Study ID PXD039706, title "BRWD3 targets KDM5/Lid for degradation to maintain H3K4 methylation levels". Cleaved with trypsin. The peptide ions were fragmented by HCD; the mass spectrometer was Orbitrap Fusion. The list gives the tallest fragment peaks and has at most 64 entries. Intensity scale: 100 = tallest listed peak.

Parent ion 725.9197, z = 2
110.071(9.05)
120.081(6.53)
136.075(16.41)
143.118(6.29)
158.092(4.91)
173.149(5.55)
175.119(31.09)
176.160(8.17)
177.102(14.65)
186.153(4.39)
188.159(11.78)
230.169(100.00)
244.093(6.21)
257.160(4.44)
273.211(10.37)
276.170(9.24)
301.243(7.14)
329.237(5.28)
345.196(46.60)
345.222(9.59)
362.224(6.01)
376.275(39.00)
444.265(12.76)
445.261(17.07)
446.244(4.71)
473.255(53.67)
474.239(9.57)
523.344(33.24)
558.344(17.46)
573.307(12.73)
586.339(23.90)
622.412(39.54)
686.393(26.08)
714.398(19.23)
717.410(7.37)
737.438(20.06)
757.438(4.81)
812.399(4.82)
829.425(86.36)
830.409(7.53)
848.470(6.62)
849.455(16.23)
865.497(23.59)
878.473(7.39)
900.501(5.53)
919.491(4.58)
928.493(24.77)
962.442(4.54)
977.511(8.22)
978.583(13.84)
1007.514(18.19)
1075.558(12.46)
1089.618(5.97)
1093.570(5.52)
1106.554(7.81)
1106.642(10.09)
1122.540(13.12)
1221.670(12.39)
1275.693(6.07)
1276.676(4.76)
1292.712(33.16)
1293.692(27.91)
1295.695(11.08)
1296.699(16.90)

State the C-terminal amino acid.
Lysine, written K.

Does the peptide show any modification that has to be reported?
Yes (a TMT 6/10/11-plex tag on the N-terminus and a TMT 6/10/11-plex tag on K8).

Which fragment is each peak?
376.275: y1 +K(+229.16), 523.344: y2 +F, 622.412: y3 +V, 737.438: y4 +D, 865.497: y5 +Q, 978.583: y6 +I, 1106.642: y7 +Q, 345.196: b1 +(+229.16)-D, 473.255: b2 +Q, 586.339: b3 +I, 714.398: b4 +Q, 829.425: b5 +D, 928.493: b6 +V, 1075.558: b7 +F, 848.470: y5-NH3, 1089.618: y7-NH3, 812.399: b5-NH3, 445.261: a2, 558.344: a3, 900.501: a6, 717.410: p-NH3++, 244.093: int. QD, 120.081: Imm-F, 230.169: whole tag

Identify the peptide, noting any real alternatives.
1) (+229.16)-DQIQDVFK(+229.16)	99%

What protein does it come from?
Eukaryotic initiation factor 4A (eIF4A, Q02748), residues 191 to 198; number of other genes with the same peptide: 1.

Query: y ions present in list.
y1, y2, y3, y4, y5, y6 and y7.